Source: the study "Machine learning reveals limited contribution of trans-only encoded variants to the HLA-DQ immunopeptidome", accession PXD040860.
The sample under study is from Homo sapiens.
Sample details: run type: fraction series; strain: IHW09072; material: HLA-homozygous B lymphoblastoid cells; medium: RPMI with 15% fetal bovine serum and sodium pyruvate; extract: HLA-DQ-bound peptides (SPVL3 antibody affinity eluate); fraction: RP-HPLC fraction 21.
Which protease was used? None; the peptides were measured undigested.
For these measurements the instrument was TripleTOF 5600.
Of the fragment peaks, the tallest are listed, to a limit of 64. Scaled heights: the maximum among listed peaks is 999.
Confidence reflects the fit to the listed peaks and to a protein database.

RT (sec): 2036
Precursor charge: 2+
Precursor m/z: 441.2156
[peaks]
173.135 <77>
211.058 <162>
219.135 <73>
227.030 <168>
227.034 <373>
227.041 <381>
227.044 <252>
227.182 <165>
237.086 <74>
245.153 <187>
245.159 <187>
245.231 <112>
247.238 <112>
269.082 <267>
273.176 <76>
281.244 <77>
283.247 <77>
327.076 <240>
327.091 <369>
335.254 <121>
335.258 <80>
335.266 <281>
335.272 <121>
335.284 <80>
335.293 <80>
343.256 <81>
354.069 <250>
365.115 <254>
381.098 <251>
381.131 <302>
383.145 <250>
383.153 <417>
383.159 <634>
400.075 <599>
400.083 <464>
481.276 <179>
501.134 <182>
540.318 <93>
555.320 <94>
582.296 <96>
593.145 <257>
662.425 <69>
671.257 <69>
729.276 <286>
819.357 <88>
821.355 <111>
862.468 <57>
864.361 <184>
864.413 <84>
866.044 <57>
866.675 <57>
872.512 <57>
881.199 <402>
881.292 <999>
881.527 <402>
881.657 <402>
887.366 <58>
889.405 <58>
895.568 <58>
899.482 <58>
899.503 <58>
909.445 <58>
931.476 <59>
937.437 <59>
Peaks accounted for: none
Suggested sequence: none found